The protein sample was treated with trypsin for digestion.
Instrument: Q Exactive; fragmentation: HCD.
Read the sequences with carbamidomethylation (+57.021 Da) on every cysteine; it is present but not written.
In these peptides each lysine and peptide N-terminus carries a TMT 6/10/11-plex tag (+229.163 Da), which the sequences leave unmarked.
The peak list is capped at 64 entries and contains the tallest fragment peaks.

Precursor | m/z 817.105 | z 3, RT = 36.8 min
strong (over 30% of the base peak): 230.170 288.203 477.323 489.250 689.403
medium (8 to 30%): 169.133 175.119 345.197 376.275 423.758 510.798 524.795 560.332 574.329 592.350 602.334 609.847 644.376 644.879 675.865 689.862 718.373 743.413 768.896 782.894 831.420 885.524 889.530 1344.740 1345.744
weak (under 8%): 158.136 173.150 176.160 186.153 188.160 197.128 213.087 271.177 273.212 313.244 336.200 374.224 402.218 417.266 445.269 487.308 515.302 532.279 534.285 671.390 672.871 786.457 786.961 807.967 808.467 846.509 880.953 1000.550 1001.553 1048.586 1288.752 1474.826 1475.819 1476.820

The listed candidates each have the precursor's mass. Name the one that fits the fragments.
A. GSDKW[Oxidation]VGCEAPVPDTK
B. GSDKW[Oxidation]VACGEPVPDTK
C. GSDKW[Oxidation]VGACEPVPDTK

B (GSDKW[Oxidation]VACGEPVPDTK). b and y ions matched in the spectrum: 15 for A, 18 for B and 16 for C.

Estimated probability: 90%
Assigned peaks: {"y(1)": 376.275, "y(2)": 477.323, "y(3)": 592.350, "y(4)": 689.403, "y(6)": 885.524, "b(2)": 374.224, "b(3)": 489.250, "b(4)": 846.509, "b(4)²⁺": 423.758, "b(5)": 1048.586, "b(5)²⁺": 524.795, "b(6)²⁺": 574.329, "b(7)²⁺": 609.847, "b(8)²⁺": 689.862, "b(9)²⁺": 718.373, "b(10)²⁺": 782.894, "b(11)²⁺": 831.420, "b(12)²⁺": 880.953, "y(4)-H2O": 671.390, "y(4)-H2O²⁺": 336.200, "internal PV-CO": 169.133, "internal PV": 197.128, "internal PD": 213.087, "cleaved tag": 230.170}